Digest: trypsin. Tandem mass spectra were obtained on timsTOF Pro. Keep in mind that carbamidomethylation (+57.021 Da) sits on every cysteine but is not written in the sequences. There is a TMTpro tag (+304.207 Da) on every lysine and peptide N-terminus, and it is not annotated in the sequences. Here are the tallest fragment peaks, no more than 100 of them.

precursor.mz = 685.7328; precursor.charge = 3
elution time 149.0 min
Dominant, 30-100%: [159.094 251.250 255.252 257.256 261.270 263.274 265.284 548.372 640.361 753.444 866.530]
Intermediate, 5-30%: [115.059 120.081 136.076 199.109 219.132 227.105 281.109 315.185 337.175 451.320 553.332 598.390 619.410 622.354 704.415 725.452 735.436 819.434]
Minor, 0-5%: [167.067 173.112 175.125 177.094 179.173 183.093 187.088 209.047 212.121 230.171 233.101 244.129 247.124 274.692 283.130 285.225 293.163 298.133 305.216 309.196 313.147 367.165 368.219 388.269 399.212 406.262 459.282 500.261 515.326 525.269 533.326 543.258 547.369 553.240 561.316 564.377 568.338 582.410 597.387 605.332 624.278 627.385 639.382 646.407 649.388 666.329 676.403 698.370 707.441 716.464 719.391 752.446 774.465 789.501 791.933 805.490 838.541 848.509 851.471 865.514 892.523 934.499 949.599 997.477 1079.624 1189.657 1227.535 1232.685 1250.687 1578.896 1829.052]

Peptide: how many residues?
The peptide has 13 residues.

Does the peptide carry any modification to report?
No modifications to list.

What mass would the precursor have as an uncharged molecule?
Computed: 2054.177 Da. Method: (m/z − 1.00728) × 3.

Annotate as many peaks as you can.
120.081 [Imm-F] | 159.094 [Imm-W] | 274.692 [y2^2] | 305.216 [cleaved tag] | 406.262 [b1] | 451.320 [y1] | 548.372 [y2] | 553.332 [b2] | 619.410 [y3] | 622.354 [b3-18] | 640.361 [b3] | 725.452 [a4] | 735.436 [b4-18] | 753.444 [b4] | 805.490 [y4] | 838.541 [a5] | 848.509 [b5-18] | 866.530 [b5] | 892.523 [y5] | 1189.657 [y8] | 1232.685 [b9-18] | 1250.687 [b9]

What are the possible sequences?
TFSLIPEASWAPK (99%)

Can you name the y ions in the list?
y1, y2, y3, y4, y5 and y8.

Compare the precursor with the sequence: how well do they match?
Taking 685.7305 as the calculated m/z, the error equals +3.3 ppm.

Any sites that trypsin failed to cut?
Count: 0.

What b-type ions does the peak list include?
b1, b2, b3, b4, b5 and b9.